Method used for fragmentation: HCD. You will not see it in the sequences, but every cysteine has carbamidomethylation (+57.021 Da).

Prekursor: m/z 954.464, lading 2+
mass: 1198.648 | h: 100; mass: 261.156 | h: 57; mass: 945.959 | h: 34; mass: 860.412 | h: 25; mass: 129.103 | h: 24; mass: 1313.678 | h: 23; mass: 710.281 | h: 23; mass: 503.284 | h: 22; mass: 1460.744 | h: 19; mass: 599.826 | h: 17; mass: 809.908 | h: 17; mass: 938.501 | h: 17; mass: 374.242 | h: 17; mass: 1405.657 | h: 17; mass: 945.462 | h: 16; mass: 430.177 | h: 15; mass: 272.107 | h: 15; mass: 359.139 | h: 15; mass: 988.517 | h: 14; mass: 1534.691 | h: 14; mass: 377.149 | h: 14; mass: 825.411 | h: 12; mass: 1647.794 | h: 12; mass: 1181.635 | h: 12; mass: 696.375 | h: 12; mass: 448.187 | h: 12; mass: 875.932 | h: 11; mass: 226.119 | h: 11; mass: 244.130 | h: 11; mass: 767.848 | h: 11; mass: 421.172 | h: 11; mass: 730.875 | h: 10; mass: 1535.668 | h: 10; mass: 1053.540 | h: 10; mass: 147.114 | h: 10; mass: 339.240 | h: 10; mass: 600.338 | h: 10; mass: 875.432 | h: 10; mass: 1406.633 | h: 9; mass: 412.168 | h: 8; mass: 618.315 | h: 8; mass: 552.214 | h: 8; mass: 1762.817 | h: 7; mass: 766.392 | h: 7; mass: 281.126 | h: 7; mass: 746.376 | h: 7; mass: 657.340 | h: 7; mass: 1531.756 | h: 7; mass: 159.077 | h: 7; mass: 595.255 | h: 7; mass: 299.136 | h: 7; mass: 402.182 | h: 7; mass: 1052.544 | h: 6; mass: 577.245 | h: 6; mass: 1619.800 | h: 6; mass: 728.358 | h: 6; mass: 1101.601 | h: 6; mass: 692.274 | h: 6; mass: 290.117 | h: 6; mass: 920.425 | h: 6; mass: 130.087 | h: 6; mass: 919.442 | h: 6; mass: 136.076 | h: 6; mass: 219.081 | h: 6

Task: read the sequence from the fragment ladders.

Precursor m/z 954.464 at 2+ works out to 1906.913 Da neutral mass.

Reading the y ions from the C-terminus, with water plus a proton (19.018) as the start:
y1 147.114: +128.096 = K
y2 261.156: +114.042 = N
y3 374.242: +113.086 = L/I
y4 503.284: +129.042 = E
y5 618.315: +115.031 = D
y6 746.376: +128.061 = Q
y7 860.412: +114.036 = N
y8 988.517: +128.105 = K
y9 1101.601: +113.084 = L/I
y10 1198.648: +97.047 = P
y11 1313.678: +115.030 = D
y12 1460.744: +147.066 = F
Taking the last y ion from MH+ leaves 447.18 = a gap (residues unknown)

Reading the b ions from the N-terminus, with a proton (1.007) as the start:
b2 159.077: +158.070 = a gap that could be A + S, or G + T
b3 290.117: +131.040 = M
b4 377.149: +87.032 = S
b5 448.187: +71.038 = A
b6 595.255: +147.068 = F
b7 710.281: +115.026 = D
b9 920.425: +210.144 = a gap that could be L/I + P
b? 1405.657: +485.232 = a gap (residues unknown)
b? 1534.691: +129.034 = E
b? 1647.794: +113.103 = L/I
How far from the last b ion to MH+ minus water? 242.12 = a gap that could be E + L/I, or N + Q

These singly charged ions give only part of the sequence: {158.070}MSAFDPLKNQDELNK. Any L could be I.

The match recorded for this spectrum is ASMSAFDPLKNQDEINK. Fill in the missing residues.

158.070: AS, 158.069 by calculation
The whole peptide comes to 1906.909 Da, against 1906.913 measured.

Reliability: 0.99
Annotated peaks: 1198.648 is y10, 261.156 is y2, 945.959 is prec-NH3²⁺, 860.412 is y7, 129.103 is y1-H2O, 1313.678 is y11, 710.281 is b7, 503.284 is y4, 1460.744 is y12, 599.826 is y10²⁺, 809.908 is y14²⁺, 374.242 is y3, 1405.657 is b13, 945.462 is prec-H2O²⁺, 430.177 is b5-H2O, 272.107 is b3-H2O, 359.139 is b4-H2O, 988.517 is y8, 1534.691 is b14, 377.149 is b4, 1647.794 is b15, 1181.635 is y10-NH3, 448.187 is b5, 875.932 is y15²⁺ M+1, 244.130 is y2-NH3, 767.848 is b14²⁺, 421.172 is internal SAFD, 730.875 is y12²⁺, 147.114 is y1, 339.240 is internal PLK, 875.432 is y15²⁺, 618.315 is y5, 766.392 is y13²⁺, 746.376 is y6, 657.340 is y11²⁺, 159.077 is b2, 595.255 is b6, 577.245 is b6-H2O, 728.358 is y6-H2O, 1101.601 is y9, 692.274 is b7-H2O, 290.117 is b3, 920.425 is b9, 130.087 is y1-NH3, 219.081 is internal SM